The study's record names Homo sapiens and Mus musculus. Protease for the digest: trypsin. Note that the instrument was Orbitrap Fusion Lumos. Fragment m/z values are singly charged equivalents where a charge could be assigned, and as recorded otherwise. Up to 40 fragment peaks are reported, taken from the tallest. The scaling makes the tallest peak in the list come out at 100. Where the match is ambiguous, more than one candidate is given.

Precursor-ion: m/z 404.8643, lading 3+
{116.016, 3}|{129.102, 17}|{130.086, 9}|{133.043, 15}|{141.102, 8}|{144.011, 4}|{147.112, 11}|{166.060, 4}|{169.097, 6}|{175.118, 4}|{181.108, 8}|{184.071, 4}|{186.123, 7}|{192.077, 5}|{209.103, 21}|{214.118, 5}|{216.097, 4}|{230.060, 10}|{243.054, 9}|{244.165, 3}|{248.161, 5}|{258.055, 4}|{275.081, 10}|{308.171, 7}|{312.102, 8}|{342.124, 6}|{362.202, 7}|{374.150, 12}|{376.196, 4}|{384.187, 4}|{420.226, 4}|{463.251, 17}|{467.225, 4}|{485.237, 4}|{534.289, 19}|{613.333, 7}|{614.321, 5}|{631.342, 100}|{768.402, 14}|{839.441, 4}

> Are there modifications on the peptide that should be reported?
Yes, it carries carbamidomethylation on C1.

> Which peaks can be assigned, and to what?
147.112 → y1
248.161 → y2
362.202 → y3
463.251 → y4
534.289 → y5
631.342 → y6
768.402 → y7
839.441 → y8
420.226 → y8++
275.081 → b2
374.150 → b3
129.102 → y1-H2O
130.086 → y1-NH3
613.333 → y6-H2O
614.321 → y6-NH3
258.055 → b2-NH3
133.043 → a1
141.102 → internal PA-CO
169.097 → internal PA
181.108 → internal AH-CO
186.123 → internal NV-CO
209.103 → internal AH
214.118 → internal NV
216.097 → internal TN
308.171 → internal VAH
384.187 → internal PATN
485.237 → internal PATNT

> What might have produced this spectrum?
C(+57.02)NVAHPATNTK [firm, 99%]

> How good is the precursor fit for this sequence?
Expected m/z 404.8645; deviation -0.5 ppm.

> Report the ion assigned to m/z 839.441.
m/z 839.441 is y8: the last 8 residues (AHPATNTK), charge 1+.

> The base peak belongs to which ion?
The signal at m/z 631.342 is annotated y6: the last 6 residues (PATNTK), charge 1+.